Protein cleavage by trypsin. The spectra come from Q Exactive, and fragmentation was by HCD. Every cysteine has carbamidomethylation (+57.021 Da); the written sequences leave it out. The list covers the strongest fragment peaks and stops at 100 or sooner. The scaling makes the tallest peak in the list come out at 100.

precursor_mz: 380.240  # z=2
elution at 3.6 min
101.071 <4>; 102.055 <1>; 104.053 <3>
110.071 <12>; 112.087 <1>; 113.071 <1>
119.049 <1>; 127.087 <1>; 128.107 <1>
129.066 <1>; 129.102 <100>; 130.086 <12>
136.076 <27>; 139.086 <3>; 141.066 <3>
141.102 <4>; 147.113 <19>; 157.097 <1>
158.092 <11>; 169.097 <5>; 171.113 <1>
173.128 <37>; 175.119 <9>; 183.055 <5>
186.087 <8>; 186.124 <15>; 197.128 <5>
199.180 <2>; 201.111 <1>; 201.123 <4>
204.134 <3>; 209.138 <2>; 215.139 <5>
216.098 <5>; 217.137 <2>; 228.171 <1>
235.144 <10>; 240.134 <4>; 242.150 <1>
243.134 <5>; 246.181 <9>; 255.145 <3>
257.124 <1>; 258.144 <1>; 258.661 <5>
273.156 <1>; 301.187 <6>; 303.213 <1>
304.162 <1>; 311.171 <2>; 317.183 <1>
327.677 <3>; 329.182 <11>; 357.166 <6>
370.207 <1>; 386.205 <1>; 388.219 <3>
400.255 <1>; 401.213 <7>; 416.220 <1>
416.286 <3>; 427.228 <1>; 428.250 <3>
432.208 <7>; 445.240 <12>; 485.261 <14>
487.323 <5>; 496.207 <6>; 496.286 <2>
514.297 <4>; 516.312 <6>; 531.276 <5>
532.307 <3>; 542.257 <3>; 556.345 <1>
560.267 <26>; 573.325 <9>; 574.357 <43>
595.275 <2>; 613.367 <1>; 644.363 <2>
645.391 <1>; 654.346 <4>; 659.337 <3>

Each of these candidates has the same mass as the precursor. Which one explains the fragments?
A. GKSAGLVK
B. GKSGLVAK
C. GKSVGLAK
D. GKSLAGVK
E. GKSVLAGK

Candidate A.

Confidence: 99%
Peak annotations:
y1-H2O	129.102
y1-NH3	130.086
y1	147.113
b2-NH3	169.097
b2	186.124
b5^2	201.111
int(SAG)	216.098
y2-H2O	228.171
int(AGL)	242.150
y2	246.181
b3-H2O	255.145
b3	273.156
int(SAGL)	329.182
b5	401.213
y4	416.286
y5	487.323
b6-H2O	496.286
b6	514.297
y6-H2O	556.345
y6	574.357
b7	613.367
Probably mixed in: TVDGPSGK [z=2] - b2 201.123, y2 204.134, y4 388.219, y5 445.240, y6 560.267, y7 659.337